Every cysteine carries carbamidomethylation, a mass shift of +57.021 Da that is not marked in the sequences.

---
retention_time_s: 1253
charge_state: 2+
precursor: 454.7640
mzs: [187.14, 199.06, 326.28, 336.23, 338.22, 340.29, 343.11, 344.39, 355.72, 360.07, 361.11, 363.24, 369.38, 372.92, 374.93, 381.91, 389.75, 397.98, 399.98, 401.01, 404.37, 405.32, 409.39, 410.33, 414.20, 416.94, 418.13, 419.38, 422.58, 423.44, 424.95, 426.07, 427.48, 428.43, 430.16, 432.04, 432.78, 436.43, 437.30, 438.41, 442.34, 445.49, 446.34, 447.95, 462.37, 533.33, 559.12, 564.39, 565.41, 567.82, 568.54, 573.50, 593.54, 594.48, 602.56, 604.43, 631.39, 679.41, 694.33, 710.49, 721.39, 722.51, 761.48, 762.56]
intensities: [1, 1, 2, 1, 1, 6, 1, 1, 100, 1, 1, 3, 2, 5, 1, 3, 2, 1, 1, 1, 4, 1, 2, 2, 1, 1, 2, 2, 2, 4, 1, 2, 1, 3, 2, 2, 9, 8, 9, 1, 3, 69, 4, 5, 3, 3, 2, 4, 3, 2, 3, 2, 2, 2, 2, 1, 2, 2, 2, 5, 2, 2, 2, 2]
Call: TPHAEILK
How sure: 0.80
Could also be: other, probability 0.20
Peak annotations:
- y6^2+, 355.72
- y7^2+, 404.37
- p-18^2+, 445.49
- y5, 573.50
- y6, 710.49
- b7, 762.56

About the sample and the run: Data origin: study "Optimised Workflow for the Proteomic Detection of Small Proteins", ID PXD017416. The sample analysed here came from Bacillus subtilis subsp. subtilis str. 168. Sample details: strain: 168 trp+; material: cells; extract: trypsin digest; method: LTQ Orbitrap Elite, CID. The proteins were cleaved with trypsin. Ions fragmented via CID. Fragment tolerance: 0.5 m/z.